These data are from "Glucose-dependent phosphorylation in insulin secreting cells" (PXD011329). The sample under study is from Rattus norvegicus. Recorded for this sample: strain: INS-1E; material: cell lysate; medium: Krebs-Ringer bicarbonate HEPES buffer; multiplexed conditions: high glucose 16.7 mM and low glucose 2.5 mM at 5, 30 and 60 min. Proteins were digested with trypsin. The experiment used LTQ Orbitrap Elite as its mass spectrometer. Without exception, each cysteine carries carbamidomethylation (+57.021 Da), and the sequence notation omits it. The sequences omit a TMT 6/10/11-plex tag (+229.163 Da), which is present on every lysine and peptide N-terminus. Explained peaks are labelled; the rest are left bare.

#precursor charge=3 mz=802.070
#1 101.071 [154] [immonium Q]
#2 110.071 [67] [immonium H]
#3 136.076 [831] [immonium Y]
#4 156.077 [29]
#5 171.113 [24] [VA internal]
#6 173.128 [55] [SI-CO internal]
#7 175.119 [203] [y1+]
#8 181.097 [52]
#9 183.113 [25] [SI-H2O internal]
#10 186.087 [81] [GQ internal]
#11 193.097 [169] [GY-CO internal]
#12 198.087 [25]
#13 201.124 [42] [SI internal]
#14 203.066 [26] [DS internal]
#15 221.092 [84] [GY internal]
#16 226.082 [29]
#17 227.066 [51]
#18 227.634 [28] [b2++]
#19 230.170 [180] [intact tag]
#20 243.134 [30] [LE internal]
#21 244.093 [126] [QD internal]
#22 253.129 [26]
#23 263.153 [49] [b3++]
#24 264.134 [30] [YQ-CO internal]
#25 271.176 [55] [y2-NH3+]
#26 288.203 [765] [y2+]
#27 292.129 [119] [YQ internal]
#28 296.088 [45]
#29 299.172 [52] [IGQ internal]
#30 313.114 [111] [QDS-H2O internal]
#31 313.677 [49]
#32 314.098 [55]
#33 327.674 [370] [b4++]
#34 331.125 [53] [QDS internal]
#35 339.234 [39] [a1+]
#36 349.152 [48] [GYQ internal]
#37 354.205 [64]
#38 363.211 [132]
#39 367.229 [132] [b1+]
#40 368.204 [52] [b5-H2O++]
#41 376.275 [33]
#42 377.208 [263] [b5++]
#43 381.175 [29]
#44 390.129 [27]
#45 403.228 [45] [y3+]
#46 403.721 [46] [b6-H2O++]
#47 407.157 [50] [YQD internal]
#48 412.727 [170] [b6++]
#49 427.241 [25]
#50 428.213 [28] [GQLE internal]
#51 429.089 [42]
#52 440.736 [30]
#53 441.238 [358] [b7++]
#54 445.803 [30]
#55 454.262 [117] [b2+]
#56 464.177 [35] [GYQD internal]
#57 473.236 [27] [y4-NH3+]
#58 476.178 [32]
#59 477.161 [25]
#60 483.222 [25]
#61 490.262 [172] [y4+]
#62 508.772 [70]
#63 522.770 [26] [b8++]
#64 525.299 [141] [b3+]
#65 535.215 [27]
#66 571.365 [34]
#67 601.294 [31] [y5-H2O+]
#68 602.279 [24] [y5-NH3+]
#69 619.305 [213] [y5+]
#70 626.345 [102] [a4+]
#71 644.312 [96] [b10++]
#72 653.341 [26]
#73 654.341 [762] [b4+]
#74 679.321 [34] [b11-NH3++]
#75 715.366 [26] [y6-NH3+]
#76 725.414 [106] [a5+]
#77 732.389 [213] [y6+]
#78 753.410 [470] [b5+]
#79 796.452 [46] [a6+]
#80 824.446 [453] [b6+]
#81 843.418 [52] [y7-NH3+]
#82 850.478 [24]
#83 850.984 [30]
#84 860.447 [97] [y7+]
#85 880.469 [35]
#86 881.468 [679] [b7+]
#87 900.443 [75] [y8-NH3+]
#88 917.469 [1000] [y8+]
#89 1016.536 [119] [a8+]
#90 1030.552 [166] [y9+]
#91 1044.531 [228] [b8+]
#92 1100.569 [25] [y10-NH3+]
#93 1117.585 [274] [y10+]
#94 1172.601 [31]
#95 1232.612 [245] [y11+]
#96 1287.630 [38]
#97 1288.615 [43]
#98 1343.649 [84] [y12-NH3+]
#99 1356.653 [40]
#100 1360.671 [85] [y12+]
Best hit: HSAEVAGYQDSIGQLESDLR
Confidence: almost certain, 99%
PTMs: only the fixed ones
Monoisotopic mass: 2403.1869 Da
Bond coverage: 19 of 19
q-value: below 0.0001
Precursor neutral mass: 2403.188 Da
Order taken from the database: none